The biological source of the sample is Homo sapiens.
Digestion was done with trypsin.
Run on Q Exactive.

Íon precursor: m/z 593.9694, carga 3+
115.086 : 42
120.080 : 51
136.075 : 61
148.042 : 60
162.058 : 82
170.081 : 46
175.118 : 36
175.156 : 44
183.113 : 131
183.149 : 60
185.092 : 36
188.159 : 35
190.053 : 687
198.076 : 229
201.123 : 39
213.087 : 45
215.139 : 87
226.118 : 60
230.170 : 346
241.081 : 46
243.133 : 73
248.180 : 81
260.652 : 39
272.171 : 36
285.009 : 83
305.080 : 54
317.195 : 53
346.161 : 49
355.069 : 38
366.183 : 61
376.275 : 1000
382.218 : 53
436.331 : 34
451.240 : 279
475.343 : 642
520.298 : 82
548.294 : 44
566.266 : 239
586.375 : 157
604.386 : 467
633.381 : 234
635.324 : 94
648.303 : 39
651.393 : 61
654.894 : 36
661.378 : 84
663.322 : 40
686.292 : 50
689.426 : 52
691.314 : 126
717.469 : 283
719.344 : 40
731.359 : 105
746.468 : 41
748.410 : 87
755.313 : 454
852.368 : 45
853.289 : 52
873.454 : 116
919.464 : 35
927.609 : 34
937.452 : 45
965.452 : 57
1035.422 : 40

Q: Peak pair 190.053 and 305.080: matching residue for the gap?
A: Measured gap 115.027 versus residue mass 115.027: a match to aspartate (D).

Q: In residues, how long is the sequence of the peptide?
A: 12 amino acid residues.

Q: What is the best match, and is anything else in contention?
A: [+42.0106]-M[+15.9949]DPQRS[+79.9663]PLLEVK[+229.1629]
Assignment confidence: 99%

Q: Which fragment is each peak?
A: a1 (162.058); int DP-CO (185.092); b1 (190.053); int DP (213.087); int LE-CO (215.139); int PQ (226.118); whole tag (230.170); b2-CH4SO (241.081); int LE (243.133); b2 (305.080); y1 (376.275); int PQR (382.218); y2 (475.343); y3-H2O (586.375); y3 (604.386); b5 (686.292); y10-H3PO4²⁺ (689.426); y4 (717.469); b6-H3PO4 (755.313); b7-H3PO4 (852.368); b6 (853.289); y6 (927.609); b8-H3PO4 (965.452)

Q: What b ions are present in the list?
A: b1, b2, b5 and b6.